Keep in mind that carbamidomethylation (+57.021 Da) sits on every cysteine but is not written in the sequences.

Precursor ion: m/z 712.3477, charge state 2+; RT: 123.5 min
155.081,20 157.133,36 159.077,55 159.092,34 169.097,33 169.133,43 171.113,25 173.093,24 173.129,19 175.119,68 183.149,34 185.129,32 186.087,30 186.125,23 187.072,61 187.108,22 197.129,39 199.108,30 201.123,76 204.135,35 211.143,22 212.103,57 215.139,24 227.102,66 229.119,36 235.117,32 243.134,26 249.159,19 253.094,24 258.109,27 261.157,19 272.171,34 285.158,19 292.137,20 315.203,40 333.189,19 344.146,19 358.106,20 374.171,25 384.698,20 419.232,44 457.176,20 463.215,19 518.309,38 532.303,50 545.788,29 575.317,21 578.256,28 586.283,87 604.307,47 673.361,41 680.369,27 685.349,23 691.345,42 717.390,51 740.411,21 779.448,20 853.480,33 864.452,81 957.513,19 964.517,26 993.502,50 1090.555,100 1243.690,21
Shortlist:
1. GEFPEFLTEAQR (99%)
Modified residues: none; Precursor error: +2.0 ppm; Bonds covered: 7 of 11; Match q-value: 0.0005; Organism: Cupriavidus metallidurans; Measured neutral mass: 1422.681 Da; Order taken from the database: G1-E2, T8-Q11
Annotated peaks:
159.077 a2
175.119 y1
187.072 b2
374.171 EFP internal
604.307 y5
717.390 y6
864.452 y7
993.502 y8
1090.555 y9

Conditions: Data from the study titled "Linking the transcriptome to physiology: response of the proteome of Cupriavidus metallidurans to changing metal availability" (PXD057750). Sample source (organism): Cupriavidus metallidurans CH34. Conditions of this sample: medium: Tris-buffered mineral salt medium with sodium gluconate. enzyme=trypsin. The fragmentation method was HCD, and the measurements were made on Orbitrap Exploris 480.